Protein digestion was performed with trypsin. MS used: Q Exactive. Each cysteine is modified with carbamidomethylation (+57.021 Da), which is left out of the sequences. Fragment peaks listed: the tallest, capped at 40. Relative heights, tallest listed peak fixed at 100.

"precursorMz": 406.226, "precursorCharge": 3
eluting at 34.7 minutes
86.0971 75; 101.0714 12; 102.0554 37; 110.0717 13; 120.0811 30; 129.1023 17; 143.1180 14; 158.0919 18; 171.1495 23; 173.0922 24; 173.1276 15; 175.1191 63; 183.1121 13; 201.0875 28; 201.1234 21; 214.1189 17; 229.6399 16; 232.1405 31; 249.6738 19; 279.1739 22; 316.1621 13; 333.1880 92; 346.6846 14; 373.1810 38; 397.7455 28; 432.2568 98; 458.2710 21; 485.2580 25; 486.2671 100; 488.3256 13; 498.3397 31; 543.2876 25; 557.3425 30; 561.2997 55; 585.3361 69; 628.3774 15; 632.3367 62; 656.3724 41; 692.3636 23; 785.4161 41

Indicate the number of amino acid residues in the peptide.
11 amino acid residues.

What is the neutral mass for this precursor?
1215.656 Da; that is (m/z − 1.00728) times 3.

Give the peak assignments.
175.1191 → y1
232.1405 → y2
333.1880 → y3
432.2568 → y4
561.2997 → y5
632.3367 → y6
373.1810 → b3
486.2671 → b4
585.3361 → b5
656.3724 → b6
785.4161 → b7
158.0919 → y1-17
316.1621 → y3-17
543.2876 → y5-18
458.2710 → a4
557.3425 → a5
628.3774 → a6
173.0922 → internal-AE-28
173.1276 → internal-VT-28
183.1121 → internal-VT-18
201.0875 → internal-AE
201.1234 → internal-VT
86.0971 → immonium L/I
102.0554 → immonium E

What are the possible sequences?
TRDLVAEVTGR
P(correct): 0.99

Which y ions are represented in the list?
y1, y2, y3, y4, y5 and y6.